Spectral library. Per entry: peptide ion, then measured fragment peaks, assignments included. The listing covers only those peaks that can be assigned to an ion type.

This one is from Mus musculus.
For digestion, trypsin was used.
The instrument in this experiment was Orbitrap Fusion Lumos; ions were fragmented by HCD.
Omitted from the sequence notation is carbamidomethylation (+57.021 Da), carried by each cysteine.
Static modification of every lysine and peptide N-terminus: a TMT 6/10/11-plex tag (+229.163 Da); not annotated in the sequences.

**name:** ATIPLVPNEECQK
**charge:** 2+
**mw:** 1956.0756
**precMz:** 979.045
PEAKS
1133.546	100 (y7)
402.255	65 (b2)
515.339	49 (b3)
1442.750	44 (y10)
230.170	38 (intact tag)
725.476	28 (b5)
487.344	24 (a3)
376.276	20 (y1)
301.207	20 (b1)
824.544	16 (b6)
664.365	14 (y3)
1232.614	12 (y8)
374.260	11 (a2)
793.408	10 (y4)
211.144	9 (int. IP)
497.329	9 (b3-H2O)
273.212	8 (a1)
384.245	8 (b2-H2O)
922.451	8 (y5)
697.482	8 (a5)
504.335	7 (y2)
612.392	6 (b4)
1036.494	5 (y6)
796.550	5 (a6)
1116.521	5 (y7-NH3)
183.149	4 (int. IP-CO)
470.188	4 (int. PNEE)
1115.536	4 (y7-H2O)
1345.698	4 (y9)
567.277	4 (y7++)
1425.723	3 (y10-NH3)
341.146	3 (int. PNE)
212.103	3 (int. PN)
904.440	2 (y5-H2O)
358.265	2 (y1-H2O)
1424.742	2 (y10-H2O)
758.278	2 (int. PNEECQ)
310.212	2 (int. PLV)
1555.841	2 (y11)
Reliability: secure

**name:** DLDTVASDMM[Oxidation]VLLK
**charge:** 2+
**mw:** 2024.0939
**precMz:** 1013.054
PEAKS
573.308	100 (b3)
376.275	85 (y1)
230.170	80 (intact tag)
674.355	58 (b4)
1047.522	52 (b8 isotope)
489.360	51 (y2)
1046.520	50 (b8)
345.197	47 (b1)
773.424	46 (b5)
602.444	33 (y3)
844.459	30 (b6)
1189.689	24 (y9-CH4SO isotope)
915.590	20 (y6-CH4SO)
1260.597	18 (b10-CH4SO)
1188.685	18 (y9-CH4SO)
784.549	16 (y5-CH4SO)
1118.650	14 (y8-CH4SO isotope)
745.430	13 (a5)
701.513	13 (y4)
931.490	13 (b7)
430.286	12 (a2)
458.282	12 (b2)
1117.648	12 (y8-CH4SO)
1177.563	12 (b9)
755.413	10 (b5-H2O)
1472.748	10 (b12-CH4SO)
1028.505	8 (b8-H2O)
Reliability: probable
Runners-up: DLDTVASDM[Oxidation]MVLLK	outside chance

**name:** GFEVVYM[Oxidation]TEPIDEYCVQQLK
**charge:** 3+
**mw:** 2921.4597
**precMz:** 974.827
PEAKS
761.440	100 (b5)
662.372	67 (b4)
924.503	51 (b6)
376.276	43 (y1)
563.303	39 (b3)
489.360	30 (y2)
745.478	27 (y4)
1301.629	24 (b9)
617.419	23 (y3)
1004.576	22 (y6)
136.076	21 (Imm-Y)
230.170	19 (intact tag)
326.171	17 (int. PID)
844.546	17 (y5)
183.149	16 (int. PI-CO)
1237.632	15 (b9-CH4SO)
1621.847	15 (y11)
455.214	14 (int. EPID)
728.451	13 (y4-NH3)
733.445	13 (a5)
1071.538	12 (b7)
1007.540	12 (b7-CH4SO)
1167.639	12 (y7)
634.377	10 (a4)
1411.709	10 (y9)
896.509	10 (a6)
1172.587	9 (b8)
600.393	7 (y3-NH3)
1108.587	7 (b8-CH4SO)
245.077	6 (int. DE)
1283.618	6 (b9-H2O)
727.466	6 (y4-H2O)
434.260	6 (b2)
1296.683	5 (y8)
535.308	5 (a3)
987.551	4 (y6-NH3)
1273.634	4 (a9)
211.144	4 (int. PI)
618.277	4 (int. PIDEY)
1154.575	4 (b8-H2O)
406.266	4 (a2)
311.106	4 (int. YM[Oxidation])
324.101	3 (int. YC)
408.140	3 (int. DEY)
1394.682	3 (y9-NH3)
228.134	2 (int. VQ)
120.081	2 (Imm-F)
Reliability: secure

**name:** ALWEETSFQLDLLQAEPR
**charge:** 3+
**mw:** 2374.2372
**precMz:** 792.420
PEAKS
272.172	100 (y2)
120.081	96 (Imm-F)
729.414	95 (b4)
858.456	76 (b5)
941.503	68 (y8)
1028.526	68 (b7-H2O)
1054.589	67 (y9)
230.170	51 (intact tag)
600.370	49 (b3)
1046.536	45 (b7)
826.477	42 (y7)
713.395	41 (y6)
414.292	36 (b2)
959.503	35 (b6)
600.311	32 (y5)
1175.595	29 (b8-H2O)
1165.619	29 (y10-NH3)
255.145	28 (y2-NH3)
1182.648	28 (y10)
301.207	21 (b1)
175.119	21 (y1)
276.134	18 (int. FQ)
472.252	16 (y4)
1321.664	15 (b9)
1193.606	14 (b8)
159.092	13 (Imm-W)
830.460	13 (a5)
342.202	12 (int. LDL)
1549.770	11 (b11)
357.177	11 (int. QLD)
582.299	10 (y5-H2O)
242.149	10 (int. QL)
401.216	9 (y3)
Reliability: secure

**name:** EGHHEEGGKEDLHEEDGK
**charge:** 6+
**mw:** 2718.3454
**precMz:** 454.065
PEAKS
230.170	100 (intact tag)
553.294	88 (b3)
555.275	84 (b11+++)
376.276	68 (y1)
592.969	44 (b12+++)
410.202	29 (b5++)
433.298	27 (y2)
525.299	27 (a3)
345.680	21 (b4++)
473.918	18 (b9+++)
474.723	15 (b6++)
503.234	14 (b7++)
416.235	12 (b2)
659.356	12 (y4-H2O)
267.109	11 (int. HE)
806.409	10 (y5)
359.213	9 (b1)
251.150	8 (int. LH)
548.325	8 (y3)
335.825	8 (b7+++)
677.367	8 (y4)
788.399	7 (y5-H2O)
472.242	7 (y6++)
832.407	7 (b11++)
690.352	6 (b4)
531.745	5 (b8++)
516.932	5 (b10+++)
638.656	5 (b13+++)
316.818	5 (b6+++)
494.229	4 (b7-H2O++)
249.098	4 (int. HE-H2O)
601.351	4 (int. EGGK)
380.193	4 (int. LHE)
463.233	4 (y6-H2O++)
Reliability: secure